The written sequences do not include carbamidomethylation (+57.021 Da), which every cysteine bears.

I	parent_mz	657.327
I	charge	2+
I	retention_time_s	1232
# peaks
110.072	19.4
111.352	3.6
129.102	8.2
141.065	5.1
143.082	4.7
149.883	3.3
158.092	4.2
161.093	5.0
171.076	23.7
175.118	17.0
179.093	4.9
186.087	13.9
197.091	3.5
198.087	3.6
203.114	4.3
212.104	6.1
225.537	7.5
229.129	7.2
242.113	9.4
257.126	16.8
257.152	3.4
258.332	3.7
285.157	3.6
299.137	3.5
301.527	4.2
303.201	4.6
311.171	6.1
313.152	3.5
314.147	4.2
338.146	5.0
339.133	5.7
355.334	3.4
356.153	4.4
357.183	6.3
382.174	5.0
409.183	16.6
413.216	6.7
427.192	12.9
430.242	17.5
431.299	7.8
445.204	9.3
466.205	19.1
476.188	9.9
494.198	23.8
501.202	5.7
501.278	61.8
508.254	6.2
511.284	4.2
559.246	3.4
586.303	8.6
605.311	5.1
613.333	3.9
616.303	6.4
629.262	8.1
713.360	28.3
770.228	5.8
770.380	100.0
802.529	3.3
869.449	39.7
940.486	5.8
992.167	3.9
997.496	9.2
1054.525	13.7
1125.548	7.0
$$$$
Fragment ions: 158.092 y1-NH3; 161.093 a2; 171.076 b2-H2O; 175.118 y1; 186.087 int AGG; 242.113 b3-H2O; 257.126 int AGGA; 285.157 int GGAV; 299.137 b4-H2O; 356.153 b5-H2O; 357.183 y7^2+; 413.216 y4-NH3; 427.192 b6-H2O; 430.242 y4; 445.204 b6; 501.278 y5; 616.303 y6; 713.360 y7; 770.380 y8; 869.449 y9; 940.486 y10; 997.496 y11; 1054.525 y12; 1125.548 y13
Assignment: STAGGAVGPDAPASR
How sure: 99%
Modifications: none
Calculated monoisotopic mass: 1312.6371 Da
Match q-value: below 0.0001
Observed mass: 1312.639 Da

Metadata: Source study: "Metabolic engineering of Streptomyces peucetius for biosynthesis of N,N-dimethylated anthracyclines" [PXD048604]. The material is from Streptomyces peucetius subsp. caesius. The protein sample was treated with trypsin for digestion. Spectra were recorded on Q Exactive HF using HCD fragmentation.